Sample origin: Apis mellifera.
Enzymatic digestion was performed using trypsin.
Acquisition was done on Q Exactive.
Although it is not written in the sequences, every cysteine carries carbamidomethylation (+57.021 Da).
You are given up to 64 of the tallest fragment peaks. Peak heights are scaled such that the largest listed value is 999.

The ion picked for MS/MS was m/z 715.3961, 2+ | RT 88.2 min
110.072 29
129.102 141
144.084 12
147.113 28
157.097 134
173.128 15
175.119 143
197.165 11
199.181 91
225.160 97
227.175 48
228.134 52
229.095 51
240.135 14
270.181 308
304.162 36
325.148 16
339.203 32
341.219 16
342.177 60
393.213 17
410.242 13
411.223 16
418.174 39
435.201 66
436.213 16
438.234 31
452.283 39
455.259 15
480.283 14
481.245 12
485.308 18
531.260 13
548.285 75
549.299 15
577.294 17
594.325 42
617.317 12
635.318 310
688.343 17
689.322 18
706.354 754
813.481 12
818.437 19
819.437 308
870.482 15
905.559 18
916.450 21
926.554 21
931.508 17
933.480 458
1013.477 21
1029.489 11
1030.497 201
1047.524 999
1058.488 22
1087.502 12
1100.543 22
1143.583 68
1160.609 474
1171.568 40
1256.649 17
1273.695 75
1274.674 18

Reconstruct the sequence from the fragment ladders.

The precursor ion (m/z 715.3961, charge 2+) has a neutral mass of 1428.778 Da.

With water plus a proton (19.018) as the starting point, the y ladder from the C-terminus reads:
y1 175.119: +156.101 = R
y2 304.162: +129.043 = E
y3 435.201: +131.039 = M
y4 548.285: +113.084 = L/I
y5 635.318: +87.033 = S
y6 706.354: +71.036 = A
y7 819.437: +113.083 = L/I
y8 933.480: +114.043 = N
y9 1047.524: +114.044 = N
y10 1160.609: +113.085 = L/I
y11 1273.695: +113.086 = L/I
Last y ion to MH+: 156.09 = a gap (could be R, or G + V, in either order)

The b series is read from the N-terminus and starts from a proton (1.007):
b? 157.097: +156.090 = a gap (could be R, or G + V, in either order)
b? 270.181: +113.084 = L/I

The steps fix {156.090}LLNNLASLMER, where a mass stands for residues that they leave open. I and L are not distinguished.

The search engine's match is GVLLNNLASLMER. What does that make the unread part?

156.090 = GV (calculated 156.090)
Total: 1428.776 Da calculated, 1428.778 Da from the precursor.

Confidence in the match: high, 99%
Explained peaks:
ion	m/z
a2	129.102
b2	157.097
y1	175.119
internal-LL-CO	199.181
internal-LL	227.175
internal-LN	228.134
b3	270.181
y2	304.162
internal-LLN	341.219
internal-LNN	342.177
y3-NH3	418.174
y3	435.201
internal-LLNN	455.259
b5-NH3	480.283
y4-NH3	531.260
y4	548.285
b6-NH3	594.325
y5	635.318
y6-H2O	688.343
y6-NH3	689.322
y6	706.354
y7	819.437
y8-NH3	916.450
y8	933.480
y9-NH3	1030.497
y9	1047.524
y10-NH3	1143.583
y10	1160.609
y11	1273.695